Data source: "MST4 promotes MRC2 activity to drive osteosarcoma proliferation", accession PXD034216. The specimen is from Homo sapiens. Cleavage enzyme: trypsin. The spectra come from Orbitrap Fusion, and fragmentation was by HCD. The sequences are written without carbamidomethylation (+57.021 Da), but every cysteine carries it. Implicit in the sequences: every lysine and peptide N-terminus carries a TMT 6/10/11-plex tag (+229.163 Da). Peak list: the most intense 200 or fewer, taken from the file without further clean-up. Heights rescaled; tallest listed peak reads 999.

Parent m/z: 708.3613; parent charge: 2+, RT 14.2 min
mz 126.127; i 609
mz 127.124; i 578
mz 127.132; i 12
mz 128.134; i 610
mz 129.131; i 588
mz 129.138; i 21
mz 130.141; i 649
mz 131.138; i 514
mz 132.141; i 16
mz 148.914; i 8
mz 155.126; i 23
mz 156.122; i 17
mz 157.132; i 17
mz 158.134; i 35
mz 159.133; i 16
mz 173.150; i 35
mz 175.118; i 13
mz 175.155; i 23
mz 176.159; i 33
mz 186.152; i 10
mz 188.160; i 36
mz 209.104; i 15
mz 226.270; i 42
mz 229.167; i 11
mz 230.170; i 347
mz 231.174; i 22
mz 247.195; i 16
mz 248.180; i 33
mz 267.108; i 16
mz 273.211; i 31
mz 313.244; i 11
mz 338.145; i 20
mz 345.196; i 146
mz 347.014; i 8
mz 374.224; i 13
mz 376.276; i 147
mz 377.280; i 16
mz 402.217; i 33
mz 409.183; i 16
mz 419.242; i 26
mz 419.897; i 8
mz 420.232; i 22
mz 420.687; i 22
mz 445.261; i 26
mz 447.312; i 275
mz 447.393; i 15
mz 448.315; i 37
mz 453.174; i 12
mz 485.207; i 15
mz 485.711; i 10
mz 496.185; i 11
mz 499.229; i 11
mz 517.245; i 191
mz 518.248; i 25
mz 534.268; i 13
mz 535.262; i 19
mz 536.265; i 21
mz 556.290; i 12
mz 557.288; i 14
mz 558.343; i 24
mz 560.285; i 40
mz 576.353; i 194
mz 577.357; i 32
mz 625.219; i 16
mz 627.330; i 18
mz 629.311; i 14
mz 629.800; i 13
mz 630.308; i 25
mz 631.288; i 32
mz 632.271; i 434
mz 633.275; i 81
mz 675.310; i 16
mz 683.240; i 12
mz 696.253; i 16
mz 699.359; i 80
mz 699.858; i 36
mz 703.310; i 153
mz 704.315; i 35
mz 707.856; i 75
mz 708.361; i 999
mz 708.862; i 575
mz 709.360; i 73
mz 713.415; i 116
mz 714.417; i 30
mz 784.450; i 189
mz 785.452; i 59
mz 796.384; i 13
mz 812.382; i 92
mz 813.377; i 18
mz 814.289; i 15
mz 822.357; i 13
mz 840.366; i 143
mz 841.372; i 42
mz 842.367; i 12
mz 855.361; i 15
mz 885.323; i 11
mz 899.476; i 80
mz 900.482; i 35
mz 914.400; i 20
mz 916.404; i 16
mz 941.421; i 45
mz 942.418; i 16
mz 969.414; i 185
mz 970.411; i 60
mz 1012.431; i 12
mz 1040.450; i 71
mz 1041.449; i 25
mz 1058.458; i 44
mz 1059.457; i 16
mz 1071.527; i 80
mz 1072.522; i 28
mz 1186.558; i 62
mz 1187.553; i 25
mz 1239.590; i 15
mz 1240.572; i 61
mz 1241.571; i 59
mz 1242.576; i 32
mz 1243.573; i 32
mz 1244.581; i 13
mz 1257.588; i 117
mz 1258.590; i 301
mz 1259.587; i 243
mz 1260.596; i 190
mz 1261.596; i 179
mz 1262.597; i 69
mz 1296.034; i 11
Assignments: 376.28: y1, 447.31: y2, 576.35: y3, 713.42: y4, 784.45: y5, 899.48: y6, 1071.53: y8, 536.27: y8^2, 345.20: b1, 402.22: b2, 517.25: b3, 632.27: b4, 703.31: b5, 840.37: b6, 420.69: b6^2, 969.41: b7, 485.21: b7^2, 1040.45: b8, 558.34: y3-18, 499.23: b3-18, 822.36: b6-18, 374.22: a2, 675.31: a5, 941.42: a7, 699.36: prec-18^2, 708.36: prec^2, 209.10: internal AH, 267.11: internal HE, 338.15: internal AHE, 409.18: internal AHEA, 453.17: internal DAHE, 230.17: cleaved tag, 126.13: reporter, 127.12: reporter, 127.13: reporter, 128.13: reporter, 129.13: reporter, 129.14: reporter, 130.14: reporter, 131.14: reporter, 132.14: reporter M+1, 231.17: cleaved tag M+1, 377.28: y1 M+1, 448.32: y2 M+1, 485.71: b7^2 M+1, 518.25: b3 M+1, 577.36: y3 M+1, 633.28: b4 M+1, 699.86: prec-18^2 M+1, 704.32: b5 M+1, 708.86: prec^2 M+1, 709.36: prec^2 M+2, 714.42: y4 M+1, 785.45: y5 M+1, 841.37: b6 M+1, 900.48: y6 M+1, 942.42: a7 M+1, 970.41: b7 M+1, 1041.45: b8 M+1, 1072.52: y8 M+1
Putative peptide: DGDDAHEAK
ID confidence: 99%
Other possibilities: none close
Modifications: only the fixed ones
Formula: C53[13C]8H96N14[15N]2O22
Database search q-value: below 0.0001
Protein match: Integrin alpha-6 (ITGA6, P23229)
Protein's organism: Homo sapiens
Precursor neutral mass: 1414.708 Da
Residues whose order the peaks leave open: none